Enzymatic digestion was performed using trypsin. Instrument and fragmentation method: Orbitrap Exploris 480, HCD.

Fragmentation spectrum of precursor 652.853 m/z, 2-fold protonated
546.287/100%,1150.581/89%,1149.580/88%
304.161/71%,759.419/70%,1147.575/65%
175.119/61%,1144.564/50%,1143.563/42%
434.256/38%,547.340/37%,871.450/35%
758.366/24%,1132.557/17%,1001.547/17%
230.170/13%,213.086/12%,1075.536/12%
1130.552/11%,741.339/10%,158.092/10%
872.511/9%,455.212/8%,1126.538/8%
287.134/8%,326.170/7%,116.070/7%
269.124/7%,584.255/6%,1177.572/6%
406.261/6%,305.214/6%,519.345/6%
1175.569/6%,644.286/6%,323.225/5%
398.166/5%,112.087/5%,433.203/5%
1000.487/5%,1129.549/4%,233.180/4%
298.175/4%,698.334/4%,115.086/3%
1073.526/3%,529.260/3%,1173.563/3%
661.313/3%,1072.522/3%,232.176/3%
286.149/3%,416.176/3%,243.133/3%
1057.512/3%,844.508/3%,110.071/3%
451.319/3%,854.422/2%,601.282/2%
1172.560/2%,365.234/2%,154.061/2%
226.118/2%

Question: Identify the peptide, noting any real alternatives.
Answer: (tmtpro)-ELPN(deam)IEER, probability 0.99

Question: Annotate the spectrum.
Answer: Imm-R-NH3 at 112.087, y1-NH3+ at 158.092, y1+ at 175.119, internal PN(deam) at 213.086, internal IE at 243.133, y2-H2O+ at 286.149, y2-NH3+ at 287.134, y2+ at 304.161, tag ion at 305.214, internal LPN(deam) at 326.170, a1+ at 406.261, y3-NH3+ at 416.176, y3+ at 433.203, b1+ at 434.256, internal PN(deam)IE at 455.212, a2+ at 519.345, y4-NH3+ at 529.260, y4+ at 546.287, b2+ at 547.340, internal PN(deam)IEE at 584.255, y5-NH3+ at 644.286, y5+ at 661.313, y6-NH3+ at 741.339, y6+ at 758.366, b4+ at 759.419, a5+ at 844.508, y7-NH3+ at 854.422, y7+ at 871.450, b5+ at 872.511, b6+ at 1001.547

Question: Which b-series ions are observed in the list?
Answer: b1, b2, b4, b5 and b6.

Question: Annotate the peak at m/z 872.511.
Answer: The ion at m/z 872.511 is b5+, corresponding to the first 5 residues (ELPNI), charge 1+.

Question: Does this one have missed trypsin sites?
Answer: No site was missed.